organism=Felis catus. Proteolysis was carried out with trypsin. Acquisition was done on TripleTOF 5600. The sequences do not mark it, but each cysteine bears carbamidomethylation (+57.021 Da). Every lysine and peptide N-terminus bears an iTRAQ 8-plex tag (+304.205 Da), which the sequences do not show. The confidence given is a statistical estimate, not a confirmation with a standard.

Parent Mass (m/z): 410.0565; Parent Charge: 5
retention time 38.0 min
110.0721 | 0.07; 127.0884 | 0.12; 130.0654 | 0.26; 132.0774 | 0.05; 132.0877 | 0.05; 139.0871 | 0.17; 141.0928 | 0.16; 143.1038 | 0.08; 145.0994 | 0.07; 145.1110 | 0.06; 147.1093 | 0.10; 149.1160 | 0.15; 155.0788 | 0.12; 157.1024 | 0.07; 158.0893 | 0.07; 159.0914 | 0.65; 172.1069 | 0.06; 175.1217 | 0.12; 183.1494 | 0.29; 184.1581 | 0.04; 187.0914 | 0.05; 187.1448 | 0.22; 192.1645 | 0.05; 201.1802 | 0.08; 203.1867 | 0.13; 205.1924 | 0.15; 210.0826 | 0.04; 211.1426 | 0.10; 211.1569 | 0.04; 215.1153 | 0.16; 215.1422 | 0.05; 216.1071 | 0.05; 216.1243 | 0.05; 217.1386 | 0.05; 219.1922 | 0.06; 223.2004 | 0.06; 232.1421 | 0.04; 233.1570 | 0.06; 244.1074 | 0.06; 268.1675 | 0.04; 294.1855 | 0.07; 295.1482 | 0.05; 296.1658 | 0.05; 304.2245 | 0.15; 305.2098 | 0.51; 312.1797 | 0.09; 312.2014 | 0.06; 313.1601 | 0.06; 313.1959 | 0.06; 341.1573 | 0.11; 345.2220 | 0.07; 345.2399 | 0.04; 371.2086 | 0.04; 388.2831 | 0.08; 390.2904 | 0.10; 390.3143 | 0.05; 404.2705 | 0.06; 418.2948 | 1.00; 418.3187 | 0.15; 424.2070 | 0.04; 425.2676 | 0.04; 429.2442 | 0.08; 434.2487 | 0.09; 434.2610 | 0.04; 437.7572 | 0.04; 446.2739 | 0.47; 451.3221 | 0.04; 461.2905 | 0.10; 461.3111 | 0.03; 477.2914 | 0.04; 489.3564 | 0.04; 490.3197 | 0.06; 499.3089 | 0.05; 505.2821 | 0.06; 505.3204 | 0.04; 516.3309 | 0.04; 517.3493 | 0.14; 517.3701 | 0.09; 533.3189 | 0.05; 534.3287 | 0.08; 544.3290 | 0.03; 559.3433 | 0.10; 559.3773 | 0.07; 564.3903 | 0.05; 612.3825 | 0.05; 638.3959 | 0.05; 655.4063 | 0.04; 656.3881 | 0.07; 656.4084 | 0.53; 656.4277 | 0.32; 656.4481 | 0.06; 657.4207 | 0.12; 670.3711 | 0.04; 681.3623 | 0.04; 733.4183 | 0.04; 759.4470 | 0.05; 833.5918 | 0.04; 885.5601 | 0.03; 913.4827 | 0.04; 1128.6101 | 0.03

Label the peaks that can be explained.
- y1 +R, 175.1217
- y2 +G, 232.1421
- y3 +I, 345.2220
- y4 +T, 446.2739
- y6 +PI, 656.4084
- b1 +L, 418.2948
- b2 +V, 517.3701
- y1-NH3, 158.0893
- y2-NH3, 215.1153
- y4-NH3, 429.2442
- y6-H2O, 638.3959
- W immonium, 159.0914

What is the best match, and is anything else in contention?
LVPGWTKPITIGR 99%

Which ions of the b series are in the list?
b1 and b2.

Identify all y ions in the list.
y1, y2, y3, y4 and y6.

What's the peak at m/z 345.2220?
The ion y3 accounts for m/z 345.2220: the last 3 residues (IGR), charge 1+.

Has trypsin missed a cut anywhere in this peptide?
None.